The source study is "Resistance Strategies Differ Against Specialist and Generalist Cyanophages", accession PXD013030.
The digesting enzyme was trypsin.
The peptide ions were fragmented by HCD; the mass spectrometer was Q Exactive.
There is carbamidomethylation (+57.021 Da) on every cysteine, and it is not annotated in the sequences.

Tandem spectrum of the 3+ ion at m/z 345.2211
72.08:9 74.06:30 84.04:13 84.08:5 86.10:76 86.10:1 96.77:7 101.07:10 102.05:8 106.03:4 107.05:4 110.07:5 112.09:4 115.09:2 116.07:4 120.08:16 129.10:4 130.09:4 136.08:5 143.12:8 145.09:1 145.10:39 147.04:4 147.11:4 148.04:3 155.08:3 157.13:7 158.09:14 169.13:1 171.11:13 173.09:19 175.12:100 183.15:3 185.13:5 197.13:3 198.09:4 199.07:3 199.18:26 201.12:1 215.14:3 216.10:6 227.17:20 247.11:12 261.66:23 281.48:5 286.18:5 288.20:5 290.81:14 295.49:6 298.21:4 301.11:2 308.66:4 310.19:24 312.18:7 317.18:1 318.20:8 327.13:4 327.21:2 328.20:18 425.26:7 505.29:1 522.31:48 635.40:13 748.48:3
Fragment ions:
74.06 → a(1)
86.10 → imm. L/I
110.07 → imm. H
112.09 → imm. R-NH3
145.10 → a(2)
155.08 → b(2)-H2O
157.13 → int(AL-CO)
158.09 → y(1)-NH3
173.09 → b(2)
175.12 → y(1)
185.13 → int(AL)
199.18 → int(LL-CO)
227.17 → int(LL)
261.66 → y(4)^2
286.18 → b(3)
298.21 → int(ALL)
312.18 → y(2)
318.20 → y(5)^2
425.26 → y(3)
505.29 → y(4)-NH3
522.31 → y(4)
635.40 → y(5)
748.48 → y(6)
Ranked matches: {"TALLLPLHR": "secure, 99%"}
Mods: none | Formula: C48H84N14O11 | Calculated monoisotopic mass: 1032.6444 Da | Error: -2.8 ppm | Explained intensity: 65% | Cleavages seen: 7 of 8 | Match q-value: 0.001 | Termini: one end was not made by the enzyme